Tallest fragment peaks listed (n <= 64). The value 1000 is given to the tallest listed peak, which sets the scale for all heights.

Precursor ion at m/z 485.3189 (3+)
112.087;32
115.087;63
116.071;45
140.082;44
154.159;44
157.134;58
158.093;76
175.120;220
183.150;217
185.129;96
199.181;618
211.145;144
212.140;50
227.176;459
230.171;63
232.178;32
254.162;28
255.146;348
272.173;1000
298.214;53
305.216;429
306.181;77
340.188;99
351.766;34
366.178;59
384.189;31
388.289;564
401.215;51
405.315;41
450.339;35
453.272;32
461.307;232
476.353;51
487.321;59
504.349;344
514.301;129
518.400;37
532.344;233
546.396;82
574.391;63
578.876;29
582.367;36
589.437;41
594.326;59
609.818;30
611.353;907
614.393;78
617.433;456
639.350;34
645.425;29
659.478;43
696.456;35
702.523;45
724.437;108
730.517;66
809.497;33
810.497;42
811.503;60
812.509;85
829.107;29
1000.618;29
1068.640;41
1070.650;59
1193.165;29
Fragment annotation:
112.087	imm. R-NH3
157.134	LA-CO internal
158.093	y1-NH3
175.120	y1
183.150	LP-CO internal
185.129	LA internal
199.181	a2
211.145	LP internal
227.176	b2
254.162	y2-H2O
255.146	y2-NH3
272.173	y2
298.214	b3
305.216	cleaved tag
306.181	y5++
340.188	PIE internal
384.189	y3-NH3
401.215	y3
453.272	LPIE internal
476.353	AK[+304.2071]-CO internal
504.349	AK[+304.2071] internal
514.301	y4
518.400	K[+304.2071]L-CO internal
546.396	K[+304.2071]L internal
578.876	y7++
594.326	y5-NH3
611.353	y5
614.393	y8++
617.433	LAK[+304.2071] internal
702.523	a4
724.437	y6
730.517	b4
Best match: ILAK[+304.2071]LPIEPR, confident
Formula: C62[13C]7H121N15[15N]2O16 | Theoretical neutral mass: 1452.9353 Da | Explained intensity: 74% | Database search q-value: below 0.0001 | Organism: Mus musculus | Order taken from the database: none

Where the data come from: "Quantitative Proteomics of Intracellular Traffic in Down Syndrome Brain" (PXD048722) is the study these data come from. Species: Mus musculus. The study asks whether chronic fluoxetine treatment in young adulthood changes the synaptic proteome of the cerebral cortex in the Ts65Dn Down syndrome mouse model compared with euploid littermates. Male trisomic and euploid mice received fluoxetine or water from 28 to 88 days of age (4 per group), and synaptic fractions were compared by multiplexed quantitative proteomics. The sample: strain: Ts65Dn x B6C3F1 offspring; material: cerebral cortex synaptic fraction; extract: Triton-insoluble synaptic fraction. Digestion of the proteins employed trypsin. The data come from Orbitrap Fusion.